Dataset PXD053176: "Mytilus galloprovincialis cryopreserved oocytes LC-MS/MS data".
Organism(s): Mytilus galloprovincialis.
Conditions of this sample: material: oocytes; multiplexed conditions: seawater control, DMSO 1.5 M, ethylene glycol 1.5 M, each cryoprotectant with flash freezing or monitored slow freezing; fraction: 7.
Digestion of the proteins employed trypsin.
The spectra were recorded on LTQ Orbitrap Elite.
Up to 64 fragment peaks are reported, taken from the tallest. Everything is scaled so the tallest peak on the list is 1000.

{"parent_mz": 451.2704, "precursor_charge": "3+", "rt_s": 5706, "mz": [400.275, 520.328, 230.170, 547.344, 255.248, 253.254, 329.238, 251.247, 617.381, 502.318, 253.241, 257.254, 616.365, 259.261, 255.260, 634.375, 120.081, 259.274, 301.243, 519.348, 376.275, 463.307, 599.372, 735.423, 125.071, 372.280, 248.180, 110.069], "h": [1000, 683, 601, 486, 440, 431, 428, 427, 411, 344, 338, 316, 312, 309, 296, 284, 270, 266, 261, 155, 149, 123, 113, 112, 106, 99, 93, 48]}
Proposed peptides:
1. (tmt)-VAFSTPGSK(tmt) (prob. 99%)
Formula: C56[13C]8H104N12[15N]2O17; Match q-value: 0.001
Fragment matches: y1 at 376.275; y2 at 463.307; y3 at 520.328; y4 at 617.381; b1 at 329.238; b2 at 400.275; b3 at 547.344; b4 at 634.375; b5 at 735.423; y3-H2O at 502.318; y4-H2O at 599.372; b4-H2O at 616.365; a1 at 301.243; a2 at 372.280; a3 at 519.348; imm. F at 120.081; whole tag at 230.170